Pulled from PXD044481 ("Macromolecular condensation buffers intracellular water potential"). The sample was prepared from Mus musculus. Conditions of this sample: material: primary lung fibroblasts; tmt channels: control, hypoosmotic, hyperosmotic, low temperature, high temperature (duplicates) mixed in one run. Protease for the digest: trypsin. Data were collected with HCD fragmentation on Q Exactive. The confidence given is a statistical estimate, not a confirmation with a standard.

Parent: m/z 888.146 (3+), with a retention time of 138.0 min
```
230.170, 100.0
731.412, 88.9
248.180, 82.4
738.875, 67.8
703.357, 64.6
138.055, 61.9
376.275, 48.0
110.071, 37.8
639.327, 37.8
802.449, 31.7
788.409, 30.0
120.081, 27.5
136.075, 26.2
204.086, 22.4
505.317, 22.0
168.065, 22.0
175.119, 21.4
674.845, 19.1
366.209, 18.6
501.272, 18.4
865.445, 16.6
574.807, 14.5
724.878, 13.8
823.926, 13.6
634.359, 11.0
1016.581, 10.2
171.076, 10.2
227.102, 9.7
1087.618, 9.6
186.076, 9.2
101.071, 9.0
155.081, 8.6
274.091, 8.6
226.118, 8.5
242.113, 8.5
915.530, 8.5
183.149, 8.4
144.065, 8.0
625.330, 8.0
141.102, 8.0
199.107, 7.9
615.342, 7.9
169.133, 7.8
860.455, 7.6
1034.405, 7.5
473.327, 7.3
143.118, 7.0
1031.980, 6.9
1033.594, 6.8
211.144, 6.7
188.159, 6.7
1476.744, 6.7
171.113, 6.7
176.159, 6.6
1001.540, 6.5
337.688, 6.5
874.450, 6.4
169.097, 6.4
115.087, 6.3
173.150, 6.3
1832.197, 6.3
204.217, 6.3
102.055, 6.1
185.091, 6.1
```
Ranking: {"[TMT6plex]-GRGDC[Carbamidomethyl]LLFEAGAVATLAPEEK[TMT6plex]": 0.99}
PTMs: a TMT 6/10/11-plex tag on the N-terminus, carbamidomethylation on C5 and a TMT 6/10/11-plex tag on K21 | Formula: C111[13C]8H194N28[15N]2O36S | Backbone bonds with an ion: 15 of 20 | Source protein: Synaptojanin-2 (Synj2, Q9D2G5) | Organism: Mus musculus | Precursor neutral mass: 2661.416 Da
Ions assigned:
```
230.170, 100.0 <whole tag>
731.412, 88.9 <y4>
248.180, 82.4 <?>
738.875, 67.8 <b12^2>
703.357, 64.6 <b11^2>
138.055, 61.9 <?>
376.275, 48.0 <y1>
110.071, 37.8 <?>
639.327, 37.8 <b9^2>
802.449, 31.7 <y5>
788.409, 30.0 <b13^2>
120.081, 27.5 <imm F>
136.075, 26.2 <?>
204.086, 22.4 <?>
505.317, 22.0 <y2>
168.065, 22.0 <?>
175.119, 21.4 <?>
674.845, 19.1 <b10^2>
366.209, 18.6 <y4^2>
501.272, 18.4 <b7^2>
865.445, 16.6 <b15-H2O^2>
574.807, 14.5 <b8^2>
724.878, 13.8 <?>
823.926, 13.6 <b14^2>
634.359, 11.0 <y3>
1016.581, 10.2 <y7>
171.076, 10.2 <?>
227.102, 9.7 <internal PE>
1087.618, 9.6 <y8>
186.076, 9.2 <?>
101.071, 9.0 <?>
155.081, 8.6 <?>
274.091, 8.6 <?>
226.118, 8.5 <?>
242.113, 8.5 <?>
915.530, 8.5 <y6>
183.149, 8.4 <?>
144.065, 8.0 <?>
625.330, 8.0 <?>
141.102, 8.0 <internal AP-CO>
199.107, 7.9 <internal PE-CO>
615.342, 7.9 <b4>
169.133, 7.8 <?>
860.455, 7.6 <?>
1034.405, 7.5 <?>
473.327, 7.3 <?>
143.118, 7.0 <internal AV-CO>
1031.980, 6.9 <?>
1033.594, 6.8 <?>
211.144, 6.7 <?>
188.159, 6.7 <?>
1476.744, 6.7 <b12>
171.113, 6.7 <internal AV>
176.159, 6.6 <?>
1001.540, 6.5 <b7>
337.688, 6.5 <?>
874.450, 6.4 <b15^2>
169.097, 6.4 <internal AP>
115.087, 6.3 <?>
173.150, 6.3 <?>
1832.197, 6.3 <?>
204.217, 6.3 <?>
102.055, 6.1 <imm E>
185.091, 6.1 <?>
```